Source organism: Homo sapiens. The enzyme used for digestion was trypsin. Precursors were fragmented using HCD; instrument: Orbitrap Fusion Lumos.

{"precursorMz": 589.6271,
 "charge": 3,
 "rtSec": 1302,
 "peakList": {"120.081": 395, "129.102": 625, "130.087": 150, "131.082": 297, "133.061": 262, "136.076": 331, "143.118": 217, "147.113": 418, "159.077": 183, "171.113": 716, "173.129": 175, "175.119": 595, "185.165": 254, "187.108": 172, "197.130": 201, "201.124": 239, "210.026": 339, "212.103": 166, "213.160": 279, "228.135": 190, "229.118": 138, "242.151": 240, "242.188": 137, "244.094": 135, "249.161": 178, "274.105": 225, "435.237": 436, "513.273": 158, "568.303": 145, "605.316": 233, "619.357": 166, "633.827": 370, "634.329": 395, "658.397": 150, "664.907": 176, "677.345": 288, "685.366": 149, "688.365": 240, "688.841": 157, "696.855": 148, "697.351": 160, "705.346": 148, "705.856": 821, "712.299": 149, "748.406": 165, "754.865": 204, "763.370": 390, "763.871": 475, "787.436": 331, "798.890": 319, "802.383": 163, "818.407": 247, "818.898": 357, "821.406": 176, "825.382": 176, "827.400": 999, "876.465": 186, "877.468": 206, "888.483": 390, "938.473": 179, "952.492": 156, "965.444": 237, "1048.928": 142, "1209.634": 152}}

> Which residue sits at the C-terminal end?
Arginine (R).

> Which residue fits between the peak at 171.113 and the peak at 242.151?
Delta = 71.038; match: alanine (A) (residue mass 71.037).

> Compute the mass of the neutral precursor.
It is 1765.859 Da, since (m/z − 1.00728) × 3 gives that value.

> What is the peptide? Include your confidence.
LGADGSGPSHTEQELLR
Estimated confidence: 99%

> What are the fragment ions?
175.119 y(1) | 658.397 y(5) | 787.436 y(6) | 888.483 y(7) | 513.273 y(8)(2+) | 1209.634 y(10) | 605.316 y(10)(2+) | 633.827 y(11)(2+) | 677.345 y(12)(2+) | 705.856 y(13)(2+) | 763.370 y(14)(2+) | 798.890 y(15)(2+) | 827.400 y(16)(2+) | 171.113 b(2) | 242.151 b(3) | 696.855 y(13)-H2O(2+) | 754.865 y(14)-NH3(2+) | 143.118 a(2) | 244.094 internal-GAD | 634.329 y(11)(2+) isotope | 697.351 y(13)-H2O(2+) isotope | 763.871 y(14)(2+) isotope

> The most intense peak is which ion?
It is y(16)(2+) at m/z 827.400: the last 16 residues (GADGSGPSHTEQELLR), charge 2+.

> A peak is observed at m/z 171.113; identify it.
The identity of the m/z 171.113 peak is b(2): the first 2 residues (LG), charge 1+.

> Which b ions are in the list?
b2 and b3.